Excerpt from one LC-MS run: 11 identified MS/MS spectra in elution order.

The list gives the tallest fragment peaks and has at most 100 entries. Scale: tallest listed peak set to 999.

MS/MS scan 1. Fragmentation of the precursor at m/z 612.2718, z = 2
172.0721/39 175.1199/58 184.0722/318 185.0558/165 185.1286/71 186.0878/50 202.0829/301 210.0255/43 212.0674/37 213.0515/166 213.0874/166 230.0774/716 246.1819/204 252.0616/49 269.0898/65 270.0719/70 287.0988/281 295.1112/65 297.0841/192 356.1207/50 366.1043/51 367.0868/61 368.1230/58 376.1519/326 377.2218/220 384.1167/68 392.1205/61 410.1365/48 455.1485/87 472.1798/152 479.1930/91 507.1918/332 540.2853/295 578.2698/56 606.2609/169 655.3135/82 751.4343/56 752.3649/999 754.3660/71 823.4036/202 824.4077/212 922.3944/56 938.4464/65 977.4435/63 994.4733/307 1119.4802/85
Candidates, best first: {"NDGNAPDYMVK": "confident"}
Theoretical neutral mass: 1222.5288 Da; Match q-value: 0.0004
Annotation:
m/z 752.36: y6
m/z 230.08: b2
m/z 507.19: int PDYM
m/z 376.15: int PDY
m/z 994.47: y9
m/z 202.08: a2
m/z 540.29: y4
m/z 287.10: b3
m/z 377.22: y3
m/z 824.41: y7 M+1
m/z 246.18: y2
m/z 823.40: y7
m/z 606.26: int PDYMV
m/z 213.05: b2-17
m/z 213.09: int PD
m/z 472.18: b5
m/z 455.15: b5-17
m/z 655.31: y5
m/z 270.07: b3-17
m/z 384.12: b4-17
m/z 269.09: b3-18
m/z 295.11: int YM
m/z 977.44: y9-17
m/z 186.09: int NA
m/z 410.14: int DYM
m/z 172.07: int GN
m/z 212.07: b2-18

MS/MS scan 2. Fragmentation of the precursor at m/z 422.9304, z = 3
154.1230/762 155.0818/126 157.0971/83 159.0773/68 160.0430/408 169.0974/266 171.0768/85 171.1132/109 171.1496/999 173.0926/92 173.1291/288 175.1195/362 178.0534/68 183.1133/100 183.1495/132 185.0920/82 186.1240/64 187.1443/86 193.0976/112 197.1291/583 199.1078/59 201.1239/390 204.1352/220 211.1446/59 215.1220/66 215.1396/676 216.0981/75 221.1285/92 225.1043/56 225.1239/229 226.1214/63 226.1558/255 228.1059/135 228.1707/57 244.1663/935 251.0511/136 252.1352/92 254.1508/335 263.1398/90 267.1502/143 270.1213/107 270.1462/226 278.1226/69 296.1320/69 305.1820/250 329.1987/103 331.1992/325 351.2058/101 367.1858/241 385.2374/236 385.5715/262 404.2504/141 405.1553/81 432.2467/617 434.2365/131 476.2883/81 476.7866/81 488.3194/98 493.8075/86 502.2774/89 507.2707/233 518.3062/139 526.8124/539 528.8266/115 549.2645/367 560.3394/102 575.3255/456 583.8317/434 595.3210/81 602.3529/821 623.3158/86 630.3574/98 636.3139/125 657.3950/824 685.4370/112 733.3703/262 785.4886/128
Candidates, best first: {"LPATVKPGVVTGK": "fairly confident"}
Theoretical neutral mass: 1265.7707 Da; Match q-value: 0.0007
Annotation:
m/z 657.40: y7
m/z 385.57: y12^3+ M+1
m/z 305.18: y3
m/z 385.24: y12^3+
m/z 204.14: y2
m/z 404.25: y4
m/z 183.15: a2
m/z 785.49: y8
m/z 528.83: y11^2+
m/z 329.20: y7^2+
m/z 560.34: y6
m/z 186.12: y2-18
m/z 211.14: b2

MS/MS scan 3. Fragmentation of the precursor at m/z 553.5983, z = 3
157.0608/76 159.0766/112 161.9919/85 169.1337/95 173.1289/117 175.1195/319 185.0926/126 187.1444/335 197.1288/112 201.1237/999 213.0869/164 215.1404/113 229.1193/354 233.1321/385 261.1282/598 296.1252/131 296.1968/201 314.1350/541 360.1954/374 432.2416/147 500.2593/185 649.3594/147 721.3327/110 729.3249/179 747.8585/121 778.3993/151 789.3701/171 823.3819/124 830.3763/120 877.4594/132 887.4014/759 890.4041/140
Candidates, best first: {"M[Oxidation]LVPDTVGTGGDSHTR": "fairly confident"}
Theoretical neutral mass: 1657.7730 Da; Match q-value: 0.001
Annotation:
m/z 887.40: y9
m/z 261.13: b2
m/z 314.14: int PDT
m/z 233.13: a2
m/z 360.20: b3
m/z 175.12: y1
m/z 296.20: b3-64
m/z 500.26: y4
m/z 729.32: y7
m/z 296.13: int PDT-18
m/z 747.86: y15-17^2+
m/z 830.38: y8
m/z 197.13: b2-64

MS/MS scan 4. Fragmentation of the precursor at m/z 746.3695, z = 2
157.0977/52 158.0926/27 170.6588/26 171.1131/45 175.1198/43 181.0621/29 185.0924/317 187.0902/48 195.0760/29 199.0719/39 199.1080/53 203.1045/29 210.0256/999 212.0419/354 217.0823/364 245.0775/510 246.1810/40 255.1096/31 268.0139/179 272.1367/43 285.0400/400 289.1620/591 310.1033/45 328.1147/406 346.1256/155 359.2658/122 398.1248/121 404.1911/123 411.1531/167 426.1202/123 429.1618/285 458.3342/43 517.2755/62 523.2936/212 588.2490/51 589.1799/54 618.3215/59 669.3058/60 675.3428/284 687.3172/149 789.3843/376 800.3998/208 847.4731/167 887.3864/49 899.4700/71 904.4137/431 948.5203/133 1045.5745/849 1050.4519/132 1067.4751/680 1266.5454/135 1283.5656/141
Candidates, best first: {"DETTPTGTC[Carbamidomethyl]AVLVK": "confident"}
Theoretical neutral mass: 1490.7287 Da; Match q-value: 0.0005
Annotation:
m/z 1045.57: y10
m/z 245.08: b2
m/z 328.11: b3-18
m/z 217.08: a2
m/z 429.16: b4-18
m/z 523.29: y10^2+
m/z 847.47: y8
m/z 346.13: b3
m/z 948.52: y9
m/z 359.27: y3
m/z 588.25: int PTGTC[Carbamidomethyl]A
m/z 458.33: y4
m/z 246.18: y2

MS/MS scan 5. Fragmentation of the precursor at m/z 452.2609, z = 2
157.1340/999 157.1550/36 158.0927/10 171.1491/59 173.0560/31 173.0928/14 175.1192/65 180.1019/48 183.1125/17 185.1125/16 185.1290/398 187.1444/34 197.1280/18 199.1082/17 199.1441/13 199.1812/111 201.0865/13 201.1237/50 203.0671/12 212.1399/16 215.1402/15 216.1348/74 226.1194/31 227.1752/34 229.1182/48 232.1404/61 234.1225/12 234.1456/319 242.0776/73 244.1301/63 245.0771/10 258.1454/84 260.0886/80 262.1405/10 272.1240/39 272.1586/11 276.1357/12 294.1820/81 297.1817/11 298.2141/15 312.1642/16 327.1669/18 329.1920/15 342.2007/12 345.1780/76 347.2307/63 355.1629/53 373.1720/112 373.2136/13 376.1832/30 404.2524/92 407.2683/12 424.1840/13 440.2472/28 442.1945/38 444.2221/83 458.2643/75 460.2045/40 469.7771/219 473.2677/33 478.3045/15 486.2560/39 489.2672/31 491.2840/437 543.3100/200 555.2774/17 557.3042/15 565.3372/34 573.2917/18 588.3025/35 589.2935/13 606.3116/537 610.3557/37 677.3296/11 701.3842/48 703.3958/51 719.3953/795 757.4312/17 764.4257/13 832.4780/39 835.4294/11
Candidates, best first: {"ALLDSGLSK": "confident"}
Theoretical neutral mass: 902.5073 Da; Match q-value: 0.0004
Annotation:
m/z 157.13: a2
m/z 719.40: y7
m/z 606.31: y6
m/z 491.28: y5
m/z 185.13: b2
m/z 234.15: y2
m/z 373.17: int LDSG
m/z 199.18: int LL-28
m/z 404.25: y4
m/z 258.15: int SGL
m/z 260.09: int DSG
m/z 345.18: int SGLS
m/z 216.13: y2-18
m/z 242.08: int DSG-18
m/z 347.23: y3
m/z 201.12: int LS
m/z 701.38: y7-18
m/z 229.12: int LD
m/z 832.48: y8
m/z 588.30: y6-18
m/z 227.18: int LL
m/z 183.11: int LS-18
m/z 298.21: b3
m/z 342.20: int LLD
m/z 203.07: int DS

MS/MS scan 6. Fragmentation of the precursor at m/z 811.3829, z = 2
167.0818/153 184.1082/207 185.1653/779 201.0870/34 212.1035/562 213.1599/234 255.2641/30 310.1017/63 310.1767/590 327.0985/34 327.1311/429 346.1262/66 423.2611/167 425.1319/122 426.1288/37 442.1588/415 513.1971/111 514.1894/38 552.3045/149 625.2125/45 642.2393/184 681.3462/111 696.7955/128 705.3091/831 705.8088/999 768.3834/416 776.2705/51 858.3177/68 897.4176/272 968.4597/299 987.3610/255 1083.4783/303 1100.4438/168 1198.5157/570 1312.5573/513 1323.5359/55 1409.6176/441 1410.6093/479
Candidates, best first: {"IVPNDDAESEEIYK": "confident"}
Theoretical neutral mass: 1620.7519 Da; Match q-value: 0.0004
Annotation:
m/z 705.81: y12^2+ M+1
m/z 705.31: y12^2+
m/z 185.17: a2
m/z 310.18: y2
m/z 1198.52: y10
m/z 212.10: int PN
m/z 1312.56: y11
m/z 1410.61: y12 M+1
m/z 1409.62: y12
m/z 327.13: int PND
m/z 768.38: y6
m/z 442.16: int PNDD
m/z 1083.48: y9
m/z 968.46: y8
m/z 897.42: y7
m/z 213.16: b2
m/z 184.11: int PN-28
m/z 642.24: int PNDDAE
m/z 423.26: y3
m/z 552.30: y4
m/z 696.80: y12-17^2+
m/z 681.35: y5
m/z 513.20: int PNDDA
m/z 346.13: int ESE
m/z 201.09: int AE

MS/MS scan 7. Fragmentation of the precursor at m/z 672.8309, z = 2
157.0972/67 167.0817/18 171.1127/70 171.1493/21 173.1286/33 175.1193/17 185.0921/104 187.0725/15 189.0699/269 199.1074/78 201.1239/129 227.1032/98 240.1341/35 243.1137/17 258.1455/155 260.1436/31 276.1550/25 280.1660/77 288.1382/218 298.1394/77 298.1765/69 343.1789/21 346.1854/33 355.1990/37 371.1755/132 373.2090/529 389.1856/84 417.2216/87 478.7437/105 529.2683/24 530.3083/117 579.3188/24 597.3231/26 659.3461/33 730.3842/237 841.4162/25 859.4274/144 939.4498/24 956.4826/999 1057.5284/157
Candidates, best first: {"MGVTPEAELANGR": "confident"}
Theoretical neutral mass: 1343.6503 Da; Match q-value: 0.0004
Annotation:
m/z 956.48: y9
m/z 189.07: b2
m/z 730.38: y7
m/z 288.14: b3
m/z 1057.53: y10
m/z 258.15: int GVT
m/z 859.43: y8
m/z 371.18: b4-18
m/z 201.12: int VT
m/z 530.31: y5
m/z 478.74: y9^2+
m/z 227.10: int PE
m/z 417.22: y4
m/z 389.19: b4
m/z 199.11: int TP
m/z 280.17: int VTP-18
m/z 298.14: int PEA
m/z 171.11: int TP-28
m/z 298.18: int VTP
m/z 157.10: int GV
m/z 355.20: int GVTP
m/z 240.13: int GVT-18
m/z 173.13: int VT-28
m/z 346.19: y3
m/z 659.35: y6
m/z 260.14: a3
m/z 841.42: y8-18
m/z 939.45: y9-17
m/z 529.27: y10^2+
m/z 175.12: y1

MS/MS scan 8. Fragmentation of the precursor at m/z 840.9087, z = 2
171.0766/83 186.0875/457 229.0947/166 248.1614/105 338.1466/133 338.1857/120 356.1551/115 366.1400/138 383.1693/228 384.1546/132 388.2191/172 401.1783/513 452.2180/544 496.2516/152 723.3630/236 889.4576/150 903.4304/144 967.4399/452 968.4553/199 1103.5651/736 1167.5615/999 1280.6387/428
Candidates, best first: {"ANNTLSIEDTGIGM[Oxidation]TK": "fairly confident"}
Theoretical neutral mass: 1679.8036 Da; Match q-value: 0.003
Annotation:
m/z 1167.56: y11
m/z 1103.57: y11-64
m/z 452.22: y4
m/z 401.18: b4
m/z 186.09: b2
m/z 967.44: y9
m/z 1280.64: y12
m/z 723.36: y7
m/z 383.17: b4-18
m/z 388.22: y4-64
m/z 229.09: int NN
m/z 496.25: b5-18
m/z 384.15: b4-17
m/z 248.16: y2

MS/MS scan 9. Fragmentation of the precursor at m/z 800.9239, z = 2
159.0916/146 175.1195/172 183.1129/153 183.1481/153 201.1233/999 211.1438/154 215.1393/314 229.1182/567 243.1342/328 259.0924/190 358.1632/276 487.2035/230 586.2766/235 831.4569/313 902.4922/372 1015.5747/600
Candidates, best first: {"DLEEVLASGNELLAK": "fairly confident"}
Theoretical neutral mass: 1599.8356 Da; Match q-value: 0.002
Annotation:
m/z 201.12: a2
m/z 1015.57: y10
m/z 229.12: b2
m/z 902.49: y9
m/z 243.13: int LE
m/z 215.14: int LE-28
m/z 831.46: y8
m/z 358.16: b3
m/z 586.28: b5
m/z 487.20: b4
m/z 259.09: int EE

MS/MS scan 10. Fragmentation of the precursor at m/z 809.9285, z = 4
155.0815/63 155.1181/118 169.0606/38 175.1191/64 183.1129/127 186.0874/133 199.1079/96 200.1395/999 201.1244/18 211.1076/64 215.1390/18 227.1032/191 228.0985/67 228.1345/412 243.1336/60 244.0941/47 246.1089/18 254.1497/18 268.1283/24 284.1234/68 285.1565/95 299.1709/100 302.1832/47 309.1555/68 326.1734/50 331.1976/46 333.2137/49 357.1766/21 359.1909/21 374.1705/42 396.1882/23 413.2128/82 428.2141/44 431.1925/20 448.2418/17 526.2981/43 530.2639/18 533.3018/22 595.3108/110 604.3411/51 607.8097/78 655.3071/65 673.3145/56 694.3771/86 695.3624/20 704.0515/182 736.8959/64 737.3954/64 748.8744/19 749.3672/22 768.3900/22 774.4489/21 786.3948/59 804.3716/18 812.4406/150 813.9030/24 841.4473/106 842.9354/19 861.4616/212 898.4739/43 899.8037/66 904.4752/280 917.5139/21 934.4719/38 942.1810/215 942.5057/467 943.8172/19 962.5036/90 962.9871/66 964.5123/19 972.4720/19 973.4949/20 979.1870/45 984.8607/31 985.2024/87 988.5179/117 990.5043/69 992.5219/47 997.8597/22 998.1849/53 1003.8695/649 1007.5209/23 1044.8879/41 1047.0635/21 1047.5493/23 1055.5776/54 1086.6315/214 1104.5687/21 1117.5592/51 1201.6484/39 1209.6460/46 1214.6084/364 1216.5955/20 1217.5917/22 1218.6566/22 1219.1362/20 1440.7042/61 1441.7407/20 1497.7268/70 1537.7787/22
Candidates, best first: {"NIGQLEFPLDAVVRPDRDDGLAAGIASVATR": "confident"}
Theoretical neutral mass: 3235.6949 Da; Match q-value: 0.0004
Annotation:
m/z 200.14: a2
m/z 1003.87: y29^3+
m/z 228.13: b2
m/z 904.48: y26^3+
m/z 942.18: y27^3+
m/z 1086.63: y12
m/z 861.46: y25^3+
m/z 704.05: y21^3+
m/z 812.44: y24^3+
m/z 186.09: int GQ
m/z 299.17: int IGQ
m/z 285.16: b3
m/z 985.20: y28^3+ M+1
m/z 413.21: b4
m/z 737.40: y15^2+ M+1
m/z 211.11: b2-17
m/z 736.90: y15^2+
m/z 175.12: y1
m/z 243.13: int LE
m/z 1055.58: y21^2+
m/z 604.34: y6
m/z 326.17: int PLD
m/z 1209.65: y24-17^2+
m/z 428.21: int GQLE
m/z 526.30: b5
m/z 374.17: int EFP
m/z 1201.65: y13
m/z 984.86: y28^3+
m/z 268.13: b3-17
m/z 396.19: b4-17
m/z 533.30: y5
m/z 774.45: y8
m/z 357.18: int DGLA
m/z 359.19: int SVAT
m/z 1047.06: y21-17^2+
m/z 1104.57: b20^2+
m/z 842.94: y17^2+
m/z 215.14: int LE-28

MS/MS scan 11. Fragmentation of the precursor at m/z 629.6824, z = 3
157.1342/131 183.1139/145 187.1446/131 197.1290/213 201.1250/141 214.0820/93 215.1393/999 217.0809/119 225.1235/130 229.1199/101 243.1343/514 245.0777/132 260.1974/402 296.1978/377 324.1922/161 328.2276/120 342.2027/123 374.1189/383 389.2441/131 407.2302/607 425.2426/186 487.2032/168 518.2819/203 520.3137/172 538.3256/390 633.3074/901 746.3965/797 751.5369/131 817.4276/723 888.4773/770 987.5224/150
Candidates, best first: {"ELVTLISSGVAAIDEELK": "confident"}
Theoretical neutral mass: 1886.0248 Da; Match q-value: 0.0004
Annotation:
m/z 215.14: a2
m/z 633.31: y5
m/z 746.40: y6
m/z 888.48: y8
m/z 817.43: y7
m/z 243.13: b2
m/z 260.20: y2
m/z 538.33: b5-18
m/z 374.12: int DEE
m/z 518.28: y4
m/z 425.24: b4-18
m/z 487.20: int IDEE
m/z 324.19: b3-18
m/z 987.52: y9
m/z 183.11: int VT-18
m/z 201.13: int VT
m/z 245.08: int DE
m/z 389.24: y3
m/z 225.12: b2-18
m/z 342.20: b3
m/z 217.08: int DE-28
m/z 229.12: int ID

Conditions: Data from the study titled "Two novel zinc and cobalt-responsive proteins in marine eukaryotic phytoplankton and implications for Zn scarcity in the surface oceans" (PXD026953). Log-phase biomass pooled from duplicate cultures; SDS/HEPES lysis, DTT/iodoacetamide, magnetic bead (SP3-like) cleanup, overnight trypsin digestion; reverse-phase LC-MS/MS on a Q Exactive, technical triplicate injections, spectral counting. Experimental condition: organism: Thalassiosira pseudonana; strain: CCMP1335; material: whole cells; treatment: cobalt added (no zinc); time: log phase; medium: EDTA-buffered trace metal seawater medium. Protein cleavage by trypsin. MS/MS acquired on Q Exactive.